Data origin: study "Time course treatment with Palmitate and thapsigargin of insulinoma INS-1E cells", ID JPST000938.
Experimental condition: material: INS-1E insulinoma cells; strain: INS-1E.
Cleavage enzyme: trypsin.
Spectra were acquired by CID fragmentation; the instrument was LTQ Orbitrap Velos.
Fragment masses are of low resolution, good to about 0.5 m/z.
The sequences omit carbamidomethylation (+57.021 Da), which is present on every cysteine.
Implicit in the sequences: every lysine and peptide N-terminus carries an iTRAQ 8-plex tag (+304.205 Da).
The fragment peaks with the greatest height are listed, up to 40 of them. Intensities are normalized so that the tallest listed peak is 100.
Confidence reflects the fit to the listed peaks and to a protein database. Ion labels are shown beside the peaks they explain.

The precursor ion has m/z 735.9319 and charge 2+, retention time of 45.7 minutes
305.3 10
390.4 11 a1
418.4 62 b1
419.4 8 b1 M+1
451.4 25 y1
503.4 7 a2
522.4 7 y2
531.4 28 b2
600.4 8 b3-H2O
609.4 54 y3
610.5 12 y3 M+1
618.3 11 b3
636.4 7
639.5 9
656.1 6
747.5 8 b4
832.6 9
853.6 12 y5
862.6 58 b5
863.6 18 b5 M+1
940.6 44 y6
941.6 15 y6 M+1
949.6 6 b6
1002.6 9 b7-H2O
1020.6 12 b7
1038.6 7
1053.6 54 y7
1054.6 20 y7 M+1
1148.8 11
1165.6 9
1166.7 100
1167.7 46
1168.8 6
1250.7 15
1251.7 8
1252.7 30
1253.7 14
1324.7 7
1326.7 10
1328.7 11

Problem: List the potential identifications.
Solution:
1) LLSEDSAK - 99%

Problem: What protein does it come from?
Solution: Elongin-A (Eloa, Q63187, Rattus norvegicus), residues 279 to 286.

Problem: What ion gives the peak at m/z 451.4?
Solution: The ion y1 accounts for m/z 451.4: the last residue (K), charge 1+.

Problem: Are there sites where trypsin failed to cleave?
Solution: No site was missed.